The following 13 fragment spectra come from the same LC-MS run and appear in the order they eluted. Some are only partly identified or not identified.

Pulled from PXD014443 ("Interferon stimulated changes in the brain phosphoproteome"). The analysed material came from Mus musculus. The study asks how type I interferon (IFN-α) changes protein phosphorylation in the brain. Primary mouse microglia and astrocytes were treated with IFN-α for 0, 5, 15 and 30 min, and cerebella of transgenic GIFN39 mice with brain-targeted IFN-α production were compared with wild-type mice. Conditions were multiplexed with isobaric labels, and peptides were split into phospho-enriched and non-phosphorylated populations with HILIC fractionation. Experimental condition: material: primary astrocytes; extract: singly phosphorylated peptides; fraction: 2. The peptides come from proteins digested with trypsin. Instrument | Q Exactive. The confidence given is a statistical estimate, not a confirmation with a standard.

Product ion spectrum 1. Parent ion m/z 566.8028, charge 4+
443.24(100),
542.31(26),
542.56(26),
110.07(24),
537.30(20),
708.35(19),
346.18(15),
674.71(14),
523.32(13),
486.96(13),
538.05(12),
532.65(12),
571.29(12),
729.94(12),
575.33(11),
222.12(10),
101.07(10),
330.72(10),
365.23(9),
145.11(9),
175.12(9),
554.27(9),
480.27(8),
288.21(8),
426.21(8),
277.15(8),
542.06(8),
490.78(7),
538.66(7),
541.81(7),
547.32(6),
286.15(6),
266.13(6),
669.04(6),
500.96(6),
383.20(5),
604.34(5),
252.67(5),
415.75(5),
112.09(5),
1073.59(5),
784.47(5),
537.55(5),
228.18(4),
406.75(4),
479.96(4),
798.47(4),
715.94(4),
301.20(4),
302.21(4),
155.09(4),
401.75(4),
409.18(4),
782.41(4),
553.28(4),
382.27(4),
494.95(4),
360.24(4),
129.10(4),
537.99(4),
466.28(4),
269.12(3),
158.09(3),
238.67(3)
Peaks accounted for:
y(1)+ +R: 175.12
y(4)+ +GGG: 346.18
y(5)+ +P: 443.24
y(5)++: 222.12
y(6)+ +Q: 571.29
y(6)++: 286.15
y(7)+ +H: 708.35
y(8)++ +K[iTRAQ4plex]: 490.78
y(9)++ +I: 547.32
y(10)++ +N: 604.34
b(2)++ +[iTRAQ4plex]-SK[iTRAQ4plex]: 252.67
b(3)++ +V: 302.21
b(4)++ +G: 330.72
y(1)-NH3+: 158.09
y(5)-NH3+: 426.21
y(6)-NH3+: 554.27
y(14)-H3PO4++: 782.41
b(5)-H3PO4++: 365.23
b(6)-H3PO4++: 415.75
b(7)-H3PO4++: 480.27
b(8)-H3PO4+: 1073.59
b(8)-H3PO4++: 537.30
b(10)-H3PO4++: 729.94
b(11)-H3PO4++: 798.47
precursor-H3PO4++++: 542.31
int. HQ: 266.13
int. PGGG: 269.12
imm(Q): 101.07
imm(H): 110.07
imm(R-NH3): 112.09
whole tag: 145.11
precursor-H3PO4++++ M+1: 542.56
Ranking:
- [iTRAQ4plex]-SK[iTRAQ4plex]VGS[Phospho]TENIK[iTRAQ4plex]HQPGGGR (fairly confident, 90%)
- [iTRAQ4plex]-SK[iTRAQ4plex]VGST[Phospho]ENIK[iTRAQ4plex]HQPGGGR (doubtful, 10%)
Calculated monoisotopic mass: 2263.1800 Da; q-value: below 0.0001

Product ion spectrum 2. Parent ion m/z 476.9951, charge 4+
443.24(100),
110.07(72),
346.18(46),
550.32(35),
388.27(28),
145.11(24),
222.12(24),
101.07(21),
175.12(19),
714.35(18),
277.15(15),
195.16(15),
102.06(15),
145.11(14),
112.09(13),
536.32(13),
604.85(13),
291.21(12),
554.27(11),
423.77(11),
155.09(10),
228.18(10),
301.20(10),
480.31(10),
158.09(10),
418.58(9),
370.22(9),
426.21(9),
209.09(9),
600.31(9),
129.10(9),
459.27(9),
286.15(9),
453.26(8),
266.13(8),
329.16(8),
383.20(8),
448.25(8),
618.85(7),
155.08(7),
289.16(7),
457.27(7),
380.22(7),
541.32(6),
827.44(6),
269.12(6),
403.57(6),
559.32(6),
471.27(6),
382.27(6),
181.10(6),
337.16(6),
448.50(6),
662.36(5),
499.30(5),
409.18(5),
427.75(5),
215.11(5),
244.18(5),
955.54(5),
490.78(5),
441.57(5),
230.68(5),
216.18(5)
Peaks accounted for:
y(1)+ +R: 175.12
y(3)+ +GG: 289.16
y(4)+ +G: 346.18
y(5)+ +P: 443.24
y(5)++: 222.12
y(6)++ +Q: 286.15
y(8)++ +K[iTRAQ4plex]H: 490.78
b(1)+ +[iTRAQ4plex]-V: 244.18
b(2)+ +G: 301.20
y(1)-NH3+: 158.09
y(2)-NH3+: 215.11
y(4)-NH3+: 329.16
y(5)-NH3+: 426.21
y(6)-NH3+: 554.27
b(3)-H3PO4+: 370.22
b(4)-H3PO4+: 471.27
b(5)-H3PO4+: 600.31
b(6)-H3PO4+: 714.35
b(7)-H3PO4+: 827.44
b(8)-H3PO4++: 550.32
b(9)-H3PO4++: 618.85
a(1)+: 216.18
int. PG: 155.08
int. HQ: 266.13
int. PGGG: 269.12
imm(Q): 101.07
imm(E): 102.06
imm(H): 110.07
imm(R-NH3): 112.09
whole tag: 145.11
Ranking:
- [iTRAQ4plex]-VGS[Phospho]TENIK[iTRAQ4plex]HQPGGGR (fairly confident, 85%)
- [iTRAQ4plex]-VGST[Phospho]ENIK[iTRAQ4plex]HQPGGGR (doubtful, 15%)
Calculated monoisotopic mass: 1903.9509 Da; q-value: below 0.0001

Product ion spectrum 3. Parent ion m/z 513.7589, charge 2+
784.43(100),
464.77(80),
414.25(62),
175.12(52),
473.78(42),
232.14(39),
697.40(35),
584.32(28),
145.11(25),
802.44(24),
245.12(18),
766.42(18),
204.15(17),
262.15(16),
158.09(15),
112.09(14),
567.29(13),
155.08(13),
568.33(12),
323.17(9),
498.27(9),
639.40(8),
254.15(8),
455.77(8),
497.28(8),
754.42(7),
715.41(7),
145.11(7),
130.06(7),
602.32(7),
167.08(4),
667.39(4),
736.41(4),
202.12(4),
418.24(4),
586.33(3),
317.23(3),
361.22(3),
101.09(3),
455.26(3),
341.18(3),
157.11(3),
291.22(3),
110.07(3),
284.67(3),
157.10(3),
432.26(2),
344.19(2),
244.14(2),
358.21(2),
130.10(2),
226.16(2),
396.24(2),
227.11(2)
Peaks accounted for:
y(1)+ +R: 175.12
y(2)+ +S: 262.15
y(3)+ +V: 361.22
y(4)+ +G: 418.24
b(1)+ +[iTRAQ4plex]-S: 232.14
y(1)-H2O+: 157.11
y(1)-NH3+: 158.09
y(2)-H2O+: 244.14
y(2)-NH3+: 245.12
y(3)-NH3+: 344.19
y(5)-H2O+: 497.28
y(5)-NH3+: 498.27
y(6)-H3PO4+: 584.32
y(7)-H3PO4+: 697.40
b(3)-H3PO4+: 414.25
b(5)-H3PO4+: 568.33
b(6)-H3PO4+: 667.39
b(7)-H3PO4+: 754.42
a(1)+: 204.15
a(2)+: 317.23
precursor-H3PO4++: 464.77
int. PG: 155.08
int. GV: 157.10
int. PGV: 254.15
int. PGVS: 341.18
imm(R-NH3): 112.09
whole tag: 145.11
Ranking:
- [iTRAQ4plex]-SLS[Phospho]PGVSR (fairly confident, 95%)
- [iTRAQ4plex]-S[Phospho]LSPGVSR (doubtful, 5%)
Calculated monoisotopic mass: 1025.5029 Da

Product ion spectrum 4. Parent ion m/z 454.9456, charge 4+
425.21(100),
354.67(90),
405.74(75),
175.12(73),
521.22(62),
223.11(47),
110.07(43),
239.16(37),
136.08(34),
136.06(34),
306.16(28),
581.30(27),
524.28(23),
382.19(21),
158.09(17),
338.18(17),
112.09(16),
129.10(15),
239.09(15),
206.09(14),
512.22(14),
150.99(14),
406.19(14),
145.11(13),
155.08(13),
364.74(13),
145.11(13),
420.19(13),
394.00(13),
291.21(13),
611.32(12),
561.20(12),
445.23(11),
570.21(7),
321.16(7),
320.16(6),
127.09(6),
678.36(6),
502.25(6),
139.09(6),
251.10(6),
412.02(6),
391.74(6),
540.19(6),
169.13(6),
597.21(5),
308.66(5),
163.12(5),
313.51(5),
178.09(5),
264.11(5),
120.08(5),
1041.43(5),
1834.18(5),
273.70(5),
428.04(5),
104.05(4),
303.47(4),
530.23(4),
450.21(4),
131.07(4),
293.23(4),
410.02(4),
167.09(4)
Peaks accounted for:
y(1)+ +R: 175.12
y(2)+ +Y: 338.18
y(3)+ +S: 425.21
y(4)+ +V: 524.28
y(5)+ +G: 581.30
y(6)+ +P: 678.36
b(2)+ +[iTRAQ4plex]-YH: 445.23
b(3)+ +G: 502.25
b(4)++ +H: 320.16
b(8)++: 570.21
y(1)-NH3+: 158.09
y(2)-NH3+: 321.16
b(5)-H3PO4++: 354.67
b(6)-H3PO4++: 420.19
b(8)-H3PO4+: 1041.43
b(8)-H3PO4++: 521.22
b(8)-H2O++: 561.20
int. PG-CO: 127.09
int. PG: 155.08
int. SY-CO: 223.11
int. SY: 251.10
imm(M): 104.05
imm(H): 110.07
imm(R-NH3): 112.09
imm(Y): 136.08
whole tag: 145.11
Ranking:
- [iTRAQ4plex]-YHGHS[Phospho]MSDPGVSYR (confident, 98%)
Calculated monoisotopic mass: 1815.7522 Da; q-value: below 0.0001

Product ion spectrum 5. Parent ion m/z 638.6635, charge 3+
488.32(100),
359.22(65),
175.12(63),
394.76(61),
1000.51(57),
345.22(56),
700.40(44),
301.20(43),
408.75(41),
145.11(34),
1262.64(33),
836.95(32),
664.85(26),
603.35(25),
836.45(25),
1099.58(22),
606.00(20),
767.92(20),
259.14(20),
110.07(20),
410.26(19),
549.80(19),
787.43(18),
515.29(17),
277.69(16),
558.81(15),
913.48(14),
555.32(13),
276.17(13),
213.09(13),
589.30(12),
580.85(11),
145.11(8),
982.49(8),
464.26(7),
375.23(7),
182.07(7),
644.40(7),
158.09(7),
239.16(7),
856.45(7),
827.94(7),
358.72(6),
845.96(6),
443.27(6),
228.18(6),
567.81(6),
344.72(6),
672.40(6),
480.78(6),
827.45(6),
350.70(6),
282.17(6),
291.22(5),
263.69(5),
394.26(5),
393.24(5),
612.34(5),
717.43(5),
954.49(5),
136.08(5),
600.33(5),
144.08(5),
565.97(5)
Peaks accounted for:
y(1)+ +R: 175.12
y(2)+ +T: 276.17
y(3)+ +V: 375.23
y(4)+ +L: 488.32
y(5)+ +D: 603.35
y(6)+ +P: 700.40
y(6)++: 350.70
y(7)+ +S: 787.43
b(1)+ +[iTRAQ4plex]-H: 282.17
b(2)++ +K[iTRAQ4plex]: 277.69
b(3)+ +Y: 717.43
b(3)++: 359.22
b(4)++ +V: 408.75
b(6)++ +SG: 480.78
y(1)-NH3+: 158.09
y(2)-NH3+: 259.14
y(8)-H3PO4+: 856.45
y(9)-H3PO4+: 913.48
y(10)-H3PO4+: 1000.51
y(11)-H3PO4+: 1099.58
y(12)-H3PO4+: 1262.64
y(13)-H3PO4++: 767.92
b(5)-H2O++: 443.27
b(7)-H3PO4++: 515.29
b(8)-H3PO4++: 558.81
b(10)-H3PO4++: 664.85
precursor-H3PO4+++: 606.00
int. PD: 213.09
imm(H): 110.07
imm(Y): 136.08
whole tag: 145.11
Ranking:
- [iTRAQ4plex]-HK[iTRAQ4plex]YVSGS[Phospho]SPDLVTR (fairly confident, 95%)
Calculated monoisotopic mass: 1912.9652 Da; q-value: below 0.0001

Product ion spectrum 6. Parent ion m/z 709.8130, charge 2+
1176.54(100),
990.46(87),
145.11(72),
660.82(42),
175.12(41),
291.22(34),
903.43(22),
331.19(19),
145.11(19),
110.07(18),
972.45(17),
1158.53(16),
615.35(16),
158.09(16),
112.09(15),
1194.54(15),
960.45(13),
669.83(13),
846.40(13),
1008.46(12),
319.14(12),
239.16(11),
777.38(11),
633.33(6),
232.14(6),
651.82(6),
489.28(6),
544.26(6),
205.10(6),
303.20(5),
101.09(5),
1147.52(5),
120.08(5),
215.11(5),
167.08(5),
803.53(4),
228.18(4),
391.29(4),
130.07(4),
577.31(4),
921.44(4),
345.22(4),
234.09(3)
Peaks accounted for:
y(1)+ +R: 175.12
y(2)+ +G: 232.14
y(3)+ +L: 345.22
y(5)+ +GS: 489.28
y(7)+ +GS: 633.33
y(9)+ +GS: 777.38
b(1)+ +[iTRAQ4plex]-W: 331.19
y(1)-NH3+: 158.09
y(2)-NH3+: 215.11
y(10)-H3PO4+: 846.40
y(11)-H3PO4+: 903.43
y(12)-H3PO4+: 990.46
b(4)-H3PO4+: 544.26
a(1)+: 303.20
precursor-H3PO4++: 660.82
imm(R-NH3): 112.09
whole tag: 145.11
Ranking:
- [iTRAQ4plex]-WSGS[Phospho]GSGSGSLGR (leaning, 80%)
- [iTRAQ4plex]-WS[Phospho]GSGSGSGSLGR (doubtful, 15%)

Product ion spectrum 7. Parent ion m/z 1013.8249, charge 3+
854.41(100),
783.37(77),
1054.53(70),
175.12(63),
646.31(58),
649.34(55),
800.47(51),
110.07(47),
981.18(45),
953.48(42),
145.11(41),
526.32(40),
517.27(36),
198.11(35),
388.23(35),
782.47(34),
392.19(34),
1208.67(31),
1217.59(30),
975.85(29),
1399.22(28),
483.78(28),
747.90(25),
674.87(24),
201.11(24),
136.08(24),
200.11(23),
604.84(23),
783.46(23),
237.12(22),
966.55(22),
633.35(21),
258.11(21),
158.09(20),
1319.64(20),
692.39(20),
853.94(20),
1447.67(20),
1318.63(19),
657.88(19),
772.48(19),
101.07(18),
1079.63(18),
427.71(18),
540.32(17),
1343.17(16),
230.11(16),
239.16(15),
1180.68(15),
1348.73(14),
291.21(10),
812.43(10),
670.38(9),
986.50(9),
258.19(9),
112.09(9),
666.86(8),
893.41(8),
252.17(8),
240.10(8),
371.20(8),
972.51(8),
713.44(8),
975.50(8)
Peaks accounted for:
y(1)+ +R: 175.12
y(3)+ +NV: 388.23
y(4)+ +E: 517.27
y(5)+ +E: 646.31
y(6)+ +H: 783.37
y(6)++: 392.19
y(7)+ +A: 854.41
y(7)++: 427.71
y(8)+ +V: 953.48
y(9)+ +T: 1054.53
y(10)+ +Y: 1217.59
y(11)+ +T: 1318.63
y(12)+ +E: 1447.67
b(5)+: 713.44
b(6)+ +S: 800.47
y(1)-NH3+: 158.09
y(3)-NH3+: 371.20
b(6)-H2O+: 782.47
b(6)-NH3+: 783.46
b(8)-H3PO4+: 966.55
b(8)-H3PO4++: 483.78
b(9)-H3PO4+: 1079.63
b(9)-H3PO4++: 540.32
b(10)-H3PO4+: 1208.67
b(10)-H3PO4++: 604.84
b(11)-H3PO4++: 633.35
b(13)-H3PO4++: 747.90
b(14)-H3PO4++: 812.43
a(6)+: 772.48
int. TQ: 230.11
int. QE-H2O: 240.10
int. QE: 258.11
imm(Q): 101.07
imm(H): 110.07
imm(R-NH3): 112.09
imm(Y): 136.08
whole tag: 145.11
y(11)+ M+1: 1319.64
Ranking:
- [iTRAQ4plex]-RPLTTSPS[Phospho]LEGTQETYTVAHEENVR (confident, 98%)
Calculated monoisotopic mass: 3038.4468 Da; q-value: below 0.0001

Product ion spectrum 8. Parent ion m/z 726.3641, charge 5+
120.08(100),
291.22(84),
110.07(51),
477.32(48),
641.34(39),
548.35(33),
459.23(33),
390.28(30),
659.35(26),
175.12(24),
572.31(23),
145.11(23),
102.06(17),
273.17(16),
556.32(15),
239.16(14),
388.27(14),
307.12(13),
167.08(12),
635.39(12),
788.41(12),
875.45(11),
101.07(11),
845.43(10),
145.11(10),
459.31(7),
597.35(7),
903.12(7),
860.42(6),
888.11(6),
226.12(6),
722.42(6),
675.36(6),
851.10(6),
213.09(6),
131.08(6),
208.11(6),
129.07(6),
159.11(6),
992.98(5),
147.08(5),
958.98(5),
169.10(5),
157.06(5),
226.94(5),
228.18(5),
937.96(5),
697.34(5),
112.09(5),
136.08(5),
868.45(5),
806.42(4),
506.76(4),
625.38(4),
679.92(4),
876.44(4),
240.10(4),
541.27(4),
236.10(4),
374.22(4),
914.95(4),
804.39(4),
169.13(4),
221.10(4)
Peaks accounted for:
y(1)+ +K[iTRAQ4plex]: 291.22
y(2)+ +V: 390.28
y(3)+ +S: 477.32
y(3)++: 239.16
y(4)+ +A: 548.35
y(5)+ +S: 635.39
y(6)+ +S: 722.42
b(1)+ +[iTRAQ4plex]-Q: 273.17
b(3)+ +AD: 459.23
b(4)+ +L: 572.31
b(5)+ +S: 659.35
b(6)+ +F: 806.42
y(3)-H2O+: 459.31
b(5)-H2O+: 641.34
b(6)-H2O+: 788.41
b(7)-H2O+: 875.45
imm(Q): 101.07
imm(E): 102.06
imm(F): 120.08
whole tag: 145.11
Ranking:
- [iTRAQ4plex]-QADLSFSS[Phospho]PVEMK[iTRAQ4plex]NEK[iTRAQ4plex]SEEEQSSASVK[iTRAQ4plex] (tentative, 60%)
- [iTRAQ4plex]-QADLSFS[Phospho]SPVEMK[iTRAQ4plex]NEK[iTRAQ4plex]SEEEQSSASVK[iTRAQ4plex] (doubtful, 25%)

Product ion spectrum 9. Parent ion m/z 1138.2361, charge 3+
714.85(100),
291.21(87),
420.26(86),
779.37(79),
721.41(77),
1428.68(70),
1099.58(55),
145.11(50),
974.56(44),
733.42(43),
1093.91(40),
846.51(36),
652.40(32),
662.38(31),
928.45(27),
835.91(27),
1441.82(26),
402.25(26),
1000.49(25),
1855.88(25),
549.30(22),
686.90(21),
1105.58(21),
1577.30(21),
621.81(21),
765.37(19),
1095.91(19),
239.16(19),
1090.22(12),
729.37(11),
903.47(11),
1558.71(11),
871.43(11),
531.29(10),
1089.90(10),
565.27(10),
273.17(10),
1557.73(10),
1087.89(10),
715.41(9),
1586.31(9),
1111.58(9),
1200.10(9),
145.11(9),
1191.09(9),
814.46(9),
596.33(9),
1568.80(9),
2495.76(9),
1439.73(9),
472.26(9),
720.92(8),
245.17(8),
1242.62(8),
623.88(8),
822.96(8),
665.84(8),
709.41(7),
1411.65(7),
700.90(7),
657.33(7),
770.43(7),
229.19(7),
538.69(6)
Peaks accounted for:
y(1)+ +K[iTRAQ4plex]: 291.21
y(2)+ +E: 420.26
y(3)+ +E: 549.30
y(4)+ +L: 662.38
y(5)+ +A: 733.42
y(6)+ +L: 846.51
y(8)+ +GA: 974.56
y(9)++ +K[iTRAQ4plex]: 623.88
y(10)++ +G: 652.40
b(1)+ +[iTRAQ4plex]-Q: 273.17
b(3)+ +AQ: 472.26
b(5)+ +QE: 729.37
b(7)+ +RD: 1000.49
b(8)++ +E: 565.27
b(9)+ +L: 1242.62
b(9)++: 621.81
b(10)++ +A: 657.33
b(11)+ +D: 1428.68
b(11)++: 714.85
b(12)+ +E: 1557.73
b(12)++: 779.37
b(13)++ +I: 835.91
b(14)++ +A: 871.43
b(15)+ +N: 1855.88
b(15)++: 928.45
y(2)-H2O+: 402.25
y(3)-H2O+: 531.29
y(5)-H2O+: 715.41
y(11)-H3PO4++: 686.90
y(14)-H3PO4++: 822.96
b(11)-NH3+: 1411.65
a(1)+: 245.17
precursor-H3PO4+++: 1105.58
whole tag: 145.11
Ranking:
- [iTRAQ4plex]-QAQQERDELADEIANSS[Phospho]GK[iTRAQ4plex]GALALEEK[iTRAQ4plex] (fairly confident, 90%)
- [iTRAQ4plex]-QAQQERDELADEIANS[Phospho]SGK[iTRAQ4plex]GALALEEK[iTRAQ4plex] (doubtful, 10%)
Calculated monoisotopic mass: 3411.6884 Da

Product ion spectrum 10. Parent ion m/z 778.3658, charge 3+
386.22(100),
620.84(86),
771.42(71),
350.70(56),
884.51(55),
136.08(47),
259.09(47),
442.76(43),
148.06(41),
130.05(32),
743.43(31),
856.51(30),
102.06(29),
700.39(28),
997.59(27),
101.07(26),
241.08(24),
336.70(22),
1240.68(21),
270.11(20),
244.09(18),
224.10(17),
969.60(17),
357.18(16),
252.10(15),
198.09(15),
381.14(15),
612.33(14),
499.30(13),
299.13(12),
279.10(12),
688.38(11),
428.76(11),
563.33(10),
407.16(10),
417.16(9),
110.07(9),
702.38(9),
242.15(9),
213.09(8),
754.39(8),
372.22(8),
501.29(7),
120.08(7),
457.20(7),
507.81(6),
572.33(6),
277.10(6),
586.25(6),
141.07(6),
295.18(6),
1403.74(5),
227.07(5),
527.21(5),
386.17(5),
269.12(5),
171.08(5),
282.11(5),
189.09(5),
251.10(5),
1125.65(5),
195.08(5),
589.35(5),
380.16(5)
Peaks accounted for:
y(1)+ +E: 148.06
y(2)+ +E: 277.10
b(3)+ +[iTRAQ4plex]-RAE: 501.29
b(4)+ +A: 572.33
b(5)+ +Q: 700.39
b(5)++: 350.70
b(6)+ +A: 771.42
b(6)++: 386.22
b(7)+ +L: 884.51
b(7)++: 442.76
b(8)+ +L: 997.59
b(8)++: 499.30
b(9)+ +Q: 1125.65
b(9)++: 563.33
b(10)+ +D: 1240.68
b(10)++: 620.84
b(11)+ +Y: 1403.74
b(11)++: 702.38
y(1)-H2O+: 130.05
y(2)-H2O+: 259.09
y(4)-H3PO4+: 417.16
b(6)-NH3+: 754.39
b(10)-NH3++: 612.33
a(6)+: 743.43
a(7)+: 856.51
a(8)+: 969.60
int. ST-H2O: 171.08
int. ST: 189.09
int. LQ: 242.15
int. QD: 244.09
int. DY-CO: 251.10
int. DY: 279.10
int. LQD: 357.18
int. QDY: 407.16
imm(Q): 101.07
imm(E): 102.06
imm(Y): 136.08
Ranking:
- [iTRAQ4plex]-RAEAQALLQDYVSTQS[Phospho]AEE (tentative, 55%)
- [iTRAQ4plex]-RAEAQALLQDYVS[Phospho]TQSAEE (doubtful, 30%)
- [iTRAQ4plex]-RAEAQALLQDYVST[Phospho]QSAEE (doubtful, 10%)

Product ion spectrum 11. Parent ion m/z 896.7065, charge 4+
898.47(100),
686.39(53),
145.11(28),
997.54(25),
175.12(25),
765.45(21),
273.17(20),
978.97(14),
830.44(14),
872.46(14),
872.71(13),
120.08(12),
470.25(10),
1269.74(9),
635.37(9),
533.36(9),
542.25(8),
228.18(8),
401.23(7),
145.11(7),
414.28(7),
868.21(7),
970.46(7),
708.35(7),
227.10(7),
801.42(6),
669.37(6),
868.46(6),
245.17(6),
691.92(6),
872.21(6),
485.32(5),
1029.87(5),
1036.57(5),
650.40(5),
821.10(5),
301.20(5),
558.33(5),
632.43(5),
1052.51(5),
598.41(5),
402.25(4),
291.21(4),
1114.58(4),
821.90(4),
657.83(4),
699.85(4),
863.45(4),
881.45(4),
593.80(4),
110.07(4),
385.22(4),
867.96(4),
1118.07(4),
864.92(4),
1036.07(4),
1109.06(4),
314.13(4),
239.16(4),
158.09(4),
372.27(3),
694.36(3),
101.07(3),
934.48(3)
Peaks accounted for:
y(1)+ +R: 175.12
y(4)+ +AGV: 402.25
y(6)+ +GV: 558.33
y(7)+ +Q: 686.39
y(8)+ +D: 801.42
y(9)+ +P: 898.47
y(10)+ +V: 997.54
y(11)+ +K[iTRAQ4plex]: 1269.74
y(11)++: 635.37
y(12)++ +L: 691.92
y(13)++ +F: 765.45
y(18)++: 1036.07
b(1)+ +[iTRAQ4plex]-Q: 273.17
b(2)+ +Q: 401.23
y(1)-NH3+: 158.09
y(4)-NH3+: 385.22
y(7)-NH3+: 669.37
y(9)-NH3+: 881.45
b(3)-H3PO4+: 470.25
b(10)-H3PO4++: 593.80
b(11)-H3PO4++: 657.83
b(12)-H3PO4++: 708.35
b(15)-H3PO4++: 864.92
b(17)-H3PO4++: 978.97
b(18)-H3PO4++: 1052.51
a(1)+: 245.17
precursor-H3PO4++++: 872.21
int. PE: 227.10
int. PES: 314.13
int. K[iTRAQ4plex]V: 372.27
int. FLK[iTRAQ4plex]: 533.36
int. PESLD: 542.25
int. FLK[iTRAQ4plex]V: 632.43
imm(Q): 101.07
imm(F): 120.08
whole tag: 145.11
precursor-H3PO4++++ M+1: 872.46
precursor-H3PO4++++ M+2: 872.71
y(18)++ M+1: 1036.57
Ranking:
- [iTRAQ4plex]-QQS[Phospho]TGSDRLSQTPESLDFLK[iTRAQ4plex]VPDQGVAGVR (leaning, 70%)
- [iTRAQ4plex]-QQSTGSDRLS[Phospho]QTPESLDFLK[iTRAQ4plex]VPDQGVAGVR (doubtful, 10%)
- [iTRAQ4plex]-QQSTGS[Phospho]DRLSQTPESLDFLK[iTRAQ4plex]VPDQGVAGVR (doubtful, 10%)
- [iTRAQ4plex]-QQST[Phospho]GSDRLSQTPESLDFLK[iTRAQ4plex]VPDQGVAGVR (doubtful, 5%)

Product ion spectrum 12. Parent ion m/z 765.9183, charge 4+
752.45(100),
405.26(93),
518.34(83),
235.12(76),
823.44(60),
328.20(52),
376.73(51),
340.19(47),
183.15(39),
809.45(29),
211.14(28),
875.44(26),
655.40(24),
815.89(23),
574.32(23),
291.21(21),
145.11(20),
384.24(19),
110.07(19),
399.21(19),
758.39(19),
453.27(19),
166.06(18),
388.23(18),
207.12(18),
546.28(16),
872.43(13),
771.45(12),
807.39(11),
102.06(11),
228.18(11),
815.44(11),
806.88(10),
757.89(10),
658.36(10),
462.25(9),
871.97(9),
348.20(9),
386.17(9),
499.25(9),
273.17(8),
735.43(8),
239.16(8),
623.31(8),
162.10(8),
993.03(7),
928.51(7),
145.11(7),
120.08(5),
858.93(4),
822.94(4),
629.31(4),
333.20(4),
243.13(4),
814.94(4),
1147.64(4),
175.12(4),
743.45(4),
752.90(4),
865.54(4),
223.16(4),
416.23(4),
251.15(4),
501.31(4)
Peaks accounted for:
y(1)+ +K[iTRAQ4plex]: 291.21
y(2)+ +N: 405.26
y(3)+ +I: 518.34
y(4)+ +H: 655.40
y(4)++: 328.20
y(5)+ +P: 752.45
y(5)++: 376.73
y(6)+ +I: 865.54
b(1)+ +[iTRAQ4plex]-Q: 273.17
b(8)++: 623.31
b(12)++: 815.89
b(13)++ +I: 872.43
y(2)-NH3+: 388.23
y(3)-NH3+: 501.31
y(5)-NH3+: 735.43
b(3)-H3PO4+: 399.21
b(4)-H3PO4+: 546.28
b(7)-H3PO4+: 875.44
b(8)-H3PO4+: 1147.64
b(8)-H3PO4++: 574.32
b(12)-H2O++: 806.88
b(13)-H3PO4++: 823.44
b(14)-H3PO4++: 871.97
b(15)-H3PO4++: 928.51
b(16)-H3PO4++: 993.03
int. IP-CO: 183.15
int. PH-CO: 207.12
int. IP: 211.14
int. HI-CO: 223.16
int. PH: 235.12
int. IE: 243.13
int. HI: 251.15
int. PIE: 340.19
int. IPH: 348.20
int. PSSN: 386.17
int. IPIE: 453.27
int. PHIN: 462.25
int. PSSNI: 499.25
imm(E): 102.06
imm(H): 110.07
imm(F): 120.08
whole tag: 145.11
b(12)-H2O++ M+1: 807.39
Ranking:
- [iTRAQ4plex]-QGS[Phospho]FTIDK[iTRAQ4plex]PSSNIPIELIPHINK[iTRAQ4plex] (fairly confident, 95%)
Calculated monoisotopic mass: 3059.6422 Da

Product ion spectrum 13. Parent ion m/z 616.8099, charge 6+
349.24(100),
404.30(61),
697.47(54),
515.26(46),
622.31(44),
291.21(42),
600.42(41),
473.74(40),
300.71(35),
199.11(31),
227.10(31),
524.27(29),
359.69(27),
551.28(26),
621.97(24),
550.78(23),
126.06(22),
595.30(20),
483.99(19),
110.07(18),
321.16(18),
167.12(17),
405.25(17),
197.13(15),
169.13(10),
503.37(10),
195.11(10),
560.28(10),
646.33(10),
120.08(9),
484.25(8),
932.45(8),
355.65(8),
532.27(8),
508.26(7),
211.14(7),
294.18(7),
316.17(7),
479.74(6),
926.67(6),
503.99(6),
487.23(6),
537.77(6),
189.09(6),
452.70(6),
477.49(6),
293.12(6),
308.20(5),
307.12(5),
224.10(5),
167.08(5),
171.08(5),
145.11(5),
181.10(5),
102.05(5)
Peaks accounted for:
y(1)+ +K[iTRAQ4plex]: 291.21
y(2)+ +L: 404.30
y(3)+ +V: 503.37
y(4)+ +P: 600.42
y(4)++: 300.71
y(5)+ +P: 697.47
y(5)++: 349.24
b(4)++: 316.17
b(5)++ +S: 359.69
b(7)++ +ID: 473.74
b(8)++ +T: 524.27
b(10)++ +AA: 595.30
y(6)-NH3++: 405.25
b(8)-H2O++: 515.26
b(9)-H2O++: 550.78
int. PP-CO: 167.12
int. PV-CO: 169.13
int. TS-H2O: 171.08
int. TS: 189.09
int. PP: 195.11
int. PV: 197.13
int. PE-CO: 199.11
int. PL: 211.14
int. PE: 227.10
int. PPV: 294.18
int. PPL: 308.20
imm(E): 102.05
imm(H): 110.07
whole tag: 145.11
b(9)-H2O++ M+1: 551.28
Ranking:
- [iTRAQ4plex]-YSVHSIDTAATSTT[Phospho]PPGS[Phospho]PPPPPPLPEPPVLK[iTRAQ4plex] (doubtful, 35%)
- [iTRAQ4plex]-YSVHSIDTAATS[Phospho]TTPPGS[Phospho]PPPPPPLPEPPVLK[iTRAQ4plex] (doubtful, 10%)
- [iTRAQ4plex]-YSVHSIDTAATST[Phospho]TPPGS[Phospho]PPPPPPLPEPPVLK[iTRAQ4plex] (doubtful, 5%)
- [iTRAQ4plex]-YSVHSIDTAATS[Phospho]TT[Phospho]PPGSPPPPPPLPEPPVLK[iTRAQ4plex] (doubtful, 5%)